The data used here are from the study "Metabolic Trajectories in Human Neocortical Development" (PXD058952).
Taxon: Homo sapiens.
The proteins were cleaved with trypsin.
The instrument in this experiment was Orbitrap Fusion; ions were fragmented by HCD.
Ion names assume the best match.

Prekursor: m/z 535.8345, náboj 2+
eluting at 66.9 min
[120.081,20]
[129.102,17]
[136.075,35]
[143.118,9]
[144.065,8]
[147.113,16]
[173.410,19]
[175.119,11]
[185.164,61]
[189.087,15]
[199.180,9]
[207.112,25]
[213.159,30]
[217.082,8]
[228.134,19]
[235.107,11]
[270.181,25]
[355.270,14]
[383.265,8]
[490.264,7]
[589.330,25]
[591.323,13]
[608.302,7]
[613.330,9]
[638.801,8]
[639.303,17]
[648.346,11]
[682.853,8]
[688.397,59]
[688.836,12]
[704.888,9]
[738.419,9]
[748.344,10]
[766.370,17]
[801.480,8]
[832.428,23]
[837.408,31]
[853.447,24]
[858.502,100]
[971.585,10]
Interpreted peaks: 147.113 (y1 +K); 490.264 (y4 +QNT); 589.330 (y5 +V); 688.397 (y6 +V); 801.480 (y7 +I); 858.502 (y8 +G); 971.585 (y9 +L); 213.159 (b2 +VL); 270.181 (b3 +G); 383.265 (b4 +I); 129.102 (y1-H2O); 185.164 (a2); 355.270 (a4); 228.134 (internal-VQ)
Shortlist: {"VLGIVVQNTK": "secure, 99%"}
Precursor error: +4.6 ppm; Share of listed intensity explained: 51%; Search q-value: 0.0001; Source protein: Adhesion G-protein coupled receptor G1 (ADGRG1, Q9Y653); Organism: Homo sapiens; Precursor neutral mass: 1069.654 Da; Residues whose order the peaks leave open: Q7-T9